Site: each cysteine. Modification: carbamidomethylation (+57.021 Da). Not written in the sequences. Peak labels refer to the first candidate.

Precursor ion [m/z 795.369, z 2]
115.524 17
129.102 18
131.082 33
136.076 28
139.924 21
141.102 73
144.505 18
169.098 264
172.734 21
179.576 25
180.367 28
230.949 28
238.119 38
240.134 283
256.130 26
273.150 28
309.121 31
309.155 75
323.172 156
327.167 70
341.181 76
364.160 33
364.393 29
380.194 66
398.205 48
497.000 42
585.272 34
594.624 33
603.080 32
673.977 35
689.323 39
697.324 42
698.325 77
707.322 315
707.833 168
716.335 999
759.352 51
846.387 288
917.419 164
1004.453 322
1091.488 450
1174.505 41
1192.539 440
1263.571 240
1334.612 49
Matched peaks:
- y7+, 759.352
- y8+ +S, 846.387
- y9+ +A, 917.419
- y10+ +S, 1004.453
- y11+ +S, 1091.488
- y12+ +T, 1192.539
- y13+ +A, 1263.571
- y14+ +A, 1334.612
- y15++ +P, 716.335
- b3+ +SAP, 256.130
- b4+ +A, 327.167
- b5+ +A, 398.205
- y1-H2O+, 129.102
- b3-H2O+, 238.119
- b4-H2O+, 309.155
- b5-H2O+, 380.194
- a2+, 131.082
- internal AP-CO, 141.102
- internal AP, 169.098
- internal APA, 240.134
- internal PAAT, 341.181
- immonium Y, 136.076
Best candidate: SAPAATSSASSSTSSYK [0.99]
Mods: none; Calculated monoisotopic mass: 1588.7217 Da; Matched intensity: 76%; Backbone bonds with an ion: 9 of 16; Precursor neutral mass: 1588.723 Da; Order not shown by the fragments: S1-A2, S11-K17

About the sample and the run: The sample originates from Homo sapiens. Fragmented by HCD.